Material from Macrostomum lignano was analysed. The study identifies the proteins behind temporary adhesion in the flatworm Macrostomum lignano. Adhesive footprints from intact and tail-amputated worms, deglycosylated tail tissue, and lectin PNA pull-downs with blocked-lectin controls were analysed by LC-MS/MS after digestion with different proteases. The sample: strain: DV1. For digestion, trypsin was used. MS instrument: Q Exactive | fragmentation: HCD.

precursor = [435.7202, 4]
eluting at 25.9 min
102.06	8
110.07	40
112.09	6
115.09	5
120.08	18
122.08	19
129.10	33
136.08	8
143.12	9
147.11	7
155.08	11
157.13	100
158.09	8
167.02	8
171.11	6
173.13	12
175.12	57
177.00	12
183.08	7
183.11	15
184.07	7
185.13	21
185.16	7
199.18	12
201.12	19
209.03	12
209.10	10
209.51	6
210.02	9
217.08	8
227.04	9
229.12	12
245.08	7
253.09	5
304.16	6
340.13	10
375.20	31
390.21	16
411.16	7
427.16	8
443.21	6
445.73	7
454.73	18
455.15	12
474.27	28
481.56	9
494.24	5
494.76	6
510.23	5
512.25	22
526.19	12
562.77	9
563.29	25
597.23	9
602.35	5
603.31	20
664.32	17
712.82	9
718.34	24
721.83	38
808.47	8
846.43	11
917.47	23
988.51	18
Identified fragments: 102.06 = Imm-E, 110.07 = Imm-H, 112.09 = Imm-R-NH3, 143.12 = VA-CO internal, 157.13 = a(2), 158.09 = y(1)-NH3, 171.11 = VA internal, 175.12 = y(1), 185.13 = b(2), 201.12 = LD-CO internal, 209.10 = HA internal, 217.08 = DE-CO internal, 229.12 = LD internal, 245.08 = DE internal, 253.09 = DH internal, 304.16 = y(2), 340.13 = SDH internal, 375.20 = y(3), 411.16 = SDHA internal, 443.21 = y(12)³⁺, 455.15 = DSDH internal, 474.27 = y(4), 481.56 = y(13)³⁺, 494.76 = y(9)²⁺, 563.29 = y(10)²⁺, 603.31 = y(5), 664.32 = y(12)²⁺, 712.82 = y(13)-H2O²⁺, 718.34 = y(6), 721.83 = y(13)²⁺, 846.43 = y(7), 917.47 = y(8), 988.51 = y(9)
Interpretation: ALLDSDHAAKDEVAER
Chance of being right: 99%
Molecular formula: C72H118N22O28
Cleavages seen: 13 of 15
Source protein: SH3 domain-containing protein (BOX15_Mlig018154g1, A0A267GU25)
Residues: 433-448
Taxon: Macrostomum lignano
Residues the ladder does not order: A1-L2, S5-D6